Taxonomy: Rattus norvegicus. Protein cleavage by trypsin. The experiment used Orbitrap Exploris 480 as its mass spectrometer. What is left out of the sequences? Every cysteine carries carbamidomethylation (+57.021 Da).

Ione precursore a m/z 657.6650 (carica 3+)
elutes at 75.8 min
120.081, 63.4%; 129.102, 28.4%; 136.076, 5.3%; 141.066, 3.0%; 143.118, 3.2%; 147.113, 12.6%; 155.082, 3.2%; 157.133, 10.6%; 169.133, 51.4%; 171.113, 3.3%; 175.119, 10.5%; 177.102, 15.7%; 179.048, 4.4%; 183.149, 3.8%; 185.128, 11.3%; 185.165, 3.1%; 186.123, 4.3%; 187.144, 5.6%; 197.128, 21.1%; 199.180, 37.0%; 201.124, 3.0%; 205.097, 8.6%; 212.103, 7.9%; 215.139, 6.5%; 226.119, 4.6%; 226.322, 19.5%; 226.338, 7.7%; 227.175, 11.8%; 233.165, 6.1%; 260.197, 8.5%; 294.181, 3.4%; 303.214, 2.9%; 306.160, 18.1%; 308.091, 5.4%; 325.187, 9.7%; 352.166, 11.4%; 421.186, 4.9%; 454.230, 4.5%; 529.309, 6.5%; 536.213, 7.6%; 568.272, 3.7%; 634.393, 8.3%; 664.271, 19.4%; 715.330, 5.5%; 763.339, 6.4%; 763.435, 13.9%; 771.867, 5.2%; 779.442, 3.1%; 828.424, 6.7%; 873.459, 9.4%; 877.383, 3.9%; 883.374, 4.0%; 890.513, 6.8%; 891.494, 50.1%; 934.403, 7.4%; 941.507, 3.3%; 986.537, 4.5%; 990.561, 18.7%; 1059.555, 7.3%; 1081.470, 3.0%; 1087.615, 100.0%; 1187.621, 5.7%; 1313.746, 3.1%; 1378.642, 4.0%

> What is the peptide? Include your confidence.
GFFIKPTVFGNVQDDMR
Certainty: secure
Runners-up: none

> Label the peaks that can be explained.
120.081,imm. F
175.119,y1
177.102,a2
205.097,b2
306.160,y2
352.166,b3
421.186,y3
536.213,y4
664.271,y5
763.339,y6
877.383,y7
890.513,b8
934.403,y8
1081.470,y9
1378.642,y12
Likely co-fragmented peptide: LLPVQENFLLK (2+), giving y1 147.113, b2 227.175, y2 260.197, y5 634.393, y6 763.435, y7 891.494, b8 941.507, y8 990.561, y9 1087.615